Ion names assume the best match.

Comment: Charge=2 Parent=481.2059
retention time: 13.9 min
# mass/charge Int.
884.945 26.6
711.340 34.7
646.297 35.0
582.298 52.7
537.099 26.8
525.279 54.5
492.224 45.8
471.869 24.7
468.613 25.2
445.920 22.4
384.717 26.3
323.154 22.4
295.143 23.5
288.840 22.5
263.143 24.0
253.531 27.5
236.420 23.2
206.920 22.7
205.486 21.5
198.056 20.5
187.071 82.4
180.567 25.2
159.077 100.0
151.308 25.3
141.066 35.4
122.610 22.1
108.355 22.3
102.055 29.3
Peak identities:
- 492.224: y4
- 295.143: y5++
- 646.297: y6
- 187.071: b2
- 159.077: a2
- 102.055: imm(E)
Peptide matches: {"GEEGPPGM(diox)R": "85%"}
Mods: dioxidation on M8; Elemental formula: C37H60N12O16S; Theoretical neutral mass: 960.3971 Da; Share of listed intensity explained: 34%; Bond coverage: 4 of 8; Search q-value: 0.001; Protein: Collagen alpha-1(XVI) chain (COL16A1, Q07092); Protein positions: 1033-1041; Taxon: Homo sapiens; Order taken from the database: G1-E2, P6-R9

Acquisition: Derived from Homo sapiens. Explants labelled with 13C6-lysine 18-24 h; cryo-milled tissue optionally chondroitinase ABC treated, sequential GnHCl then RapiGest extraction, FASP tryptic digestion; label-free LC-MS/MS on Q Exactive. Conditions of this sample: material: Dupuytren's cord explant tissue; clinical group: Dupuytren's disease. Enzymatic digestion was performed using trypsin. Note that the instrument was Q Exactive.